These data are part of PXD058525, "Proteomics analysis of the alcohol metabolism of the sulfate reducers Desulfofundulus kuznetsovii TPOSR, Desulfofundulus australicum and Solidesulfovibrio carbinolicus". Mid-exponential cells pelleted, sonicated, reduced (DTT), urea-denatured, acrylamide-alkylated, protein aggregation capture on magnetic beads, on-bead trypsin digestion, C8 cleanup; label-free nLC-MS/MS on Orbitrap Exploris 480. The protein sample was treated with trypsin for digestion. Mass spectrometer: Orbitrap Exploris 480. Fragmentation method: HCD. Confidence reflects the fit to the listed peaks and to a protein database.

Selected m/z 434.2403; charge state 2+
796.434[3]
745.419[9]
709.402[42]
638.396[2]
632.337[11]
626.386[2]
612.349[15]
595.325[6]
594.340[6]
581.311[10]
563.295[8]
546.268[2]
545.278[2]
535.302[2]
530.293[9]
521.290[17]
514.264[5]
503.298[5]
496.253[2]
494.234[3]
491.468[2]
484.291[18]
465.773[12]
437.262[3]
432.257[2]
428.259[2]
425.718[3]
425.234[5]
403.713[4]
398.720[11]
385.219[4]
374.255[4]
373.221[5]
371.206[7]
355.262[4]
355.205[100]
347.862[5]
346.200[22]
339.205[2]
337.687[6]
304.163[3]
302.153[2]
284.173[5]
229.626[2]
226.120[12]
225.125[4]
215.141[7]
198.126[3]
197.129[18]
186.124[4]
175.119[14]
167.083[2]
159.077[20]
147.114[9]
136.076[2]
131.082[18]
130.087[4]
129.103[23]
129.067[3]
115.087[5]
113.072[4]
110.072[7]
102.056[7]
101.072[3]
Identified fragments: [(147.114, "y1 +K"), (284.173, "y2 +H"), (371.206, "y3 +S"), (484.291, "y4 +I"), (612.349, "y5 +Q"), (709.402, "y6 +P"), (355.205, "y6^2"), (796.434, "y7 +S"), (398.720, "y7^2"), (159.077, "b2 +AS"), (129.103, "y1-18"), (130.087, "y1-17"), (594.340, "y5-18"), (595.325, "y5-17"), (346.200, "y6-18^2"), (131.082, "a2"), (425.234, "parent-18^2"), (198.126, "int(PQ-28)"), (226.120, "int(PQ)"), (339.205, "int(PQI)"), (563.295, "int(PQISH)"), (101.072, "immonium Q"), (110.072, "immonium H")]
Possible sequences: {"ASPQISHK": "firm, 99%"}
Calculated monoisotopic mass: 866.4610 Da
Mass error: +5.8 ppm
Bonds covered: 7 of 7
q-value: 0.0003